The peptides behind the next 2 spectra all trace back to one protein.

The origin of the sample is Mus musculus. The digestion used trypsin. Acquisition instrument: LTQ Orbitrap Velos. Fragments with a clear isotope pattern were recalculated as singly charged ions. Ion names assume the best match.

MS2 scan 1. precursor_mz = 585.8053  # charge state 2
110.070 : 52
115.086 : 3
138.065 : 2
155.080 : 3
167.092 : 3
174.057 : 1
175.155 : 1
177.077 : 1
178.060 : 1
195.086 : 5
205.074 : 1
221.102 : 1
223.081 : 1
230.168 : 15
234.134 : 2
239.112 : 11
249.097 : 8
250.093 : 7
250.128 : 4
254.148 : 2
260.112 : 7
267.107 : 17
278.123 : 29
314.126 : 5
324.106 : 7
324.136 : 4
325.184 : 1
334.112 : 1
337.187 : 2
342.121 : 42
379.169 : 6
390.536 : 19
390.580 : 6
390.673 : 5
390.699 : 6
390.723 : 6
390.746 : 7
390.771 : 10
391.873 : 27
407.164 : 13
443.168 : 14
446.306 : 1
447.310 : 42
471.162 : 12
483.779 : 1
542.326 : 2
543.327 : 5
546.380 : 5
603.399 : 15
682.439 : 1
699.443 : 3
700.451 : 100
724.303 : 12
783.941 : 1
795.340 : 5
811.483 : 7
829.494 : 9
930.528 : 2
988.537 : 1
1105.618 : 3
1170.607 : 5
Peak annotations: 447.310 -> y2; 546.380 -> y3; 603.399 -> y4; 700.451 -> y5; 829.494 -> y6; 483.779 -> y7++; 342.121 -> b3; 471.162 -> b4; 724.303 -> b7; 795.340 -> b8; 811.483 -> y6-H2O; 278.123 -> b3-CH4SO; 407.164 -> b4-CH4SO; 314.126 -> a3; 443.168 -> a4; 1170.607 -> p; 155.080 -> internal-PG; 167.092 -> internal-GH-CO; 195.086 -> internal-GH; 239.112 -> internal-HE-CO; 249.097 -> internal-HE-H2O; 254.148 -> internal-PGV; 267.107 -> internal-HE; 325.184 -> internal-PGVA; 110.070 -> H immonium; 230.168 -> tag ion
Rank 1: M[+15.9949]GHEPGVAK[+229.1629]
Assignment confidence: 90%

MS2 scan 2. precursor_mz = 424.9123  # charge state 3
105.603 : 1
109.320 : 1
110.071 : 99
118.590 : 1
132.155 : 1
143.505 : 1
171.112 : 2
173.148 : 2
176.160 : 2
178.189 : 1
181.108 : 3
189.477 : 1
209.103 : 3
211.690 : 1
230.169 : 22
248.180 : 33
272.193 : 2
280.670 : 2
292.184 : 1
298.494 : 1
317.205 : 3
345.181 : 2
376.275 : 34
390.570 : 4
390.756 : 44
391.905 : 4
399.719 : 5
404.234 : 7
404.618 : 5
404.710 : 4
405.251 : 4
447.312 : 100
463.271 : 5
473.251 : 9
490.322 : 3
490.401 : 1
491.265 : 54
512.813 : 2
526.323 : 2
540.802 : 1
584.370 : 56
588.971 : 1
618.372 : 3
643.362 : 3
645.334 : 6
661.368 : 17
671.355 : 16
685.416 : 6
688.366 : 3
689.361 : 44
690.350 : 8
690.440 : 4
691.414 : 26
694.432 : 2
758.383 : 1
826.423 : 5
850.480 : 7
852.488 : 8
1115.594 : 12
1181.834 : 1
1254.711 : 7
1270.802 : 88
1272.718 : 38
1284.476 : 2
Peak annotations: 376.275 -> y1; 447.312 -> y2; 584.370 -> y3; 685.416 -> y4; 317.205 -> b1; 404.234 -> b2; 491.265 -> b3; 689.361 -> b5; 826.423 -> b6; 473.251 -> b3-H2O; 671.355 -> b5-H2O; 404.710 -> b6-H2O++; 463.271 -> a3; 661.368 -> a5; 181.108 -> internal-HA-CO; 209.103 -> internal-HA; 110.071 -> H immonium; 230.169 -> tag ion
Rank 1: [+229.1629]-SSSPTHAK[+229.1629]
Assignment confidence: 90%

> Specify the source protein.
Claudin-11 (Cldn11, Q60771).

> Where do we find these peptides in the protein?
MGHEPGVAK (108-116), SSSPTHAK (196-203).

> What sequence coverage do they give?
17 of the 207 residues, or 8%.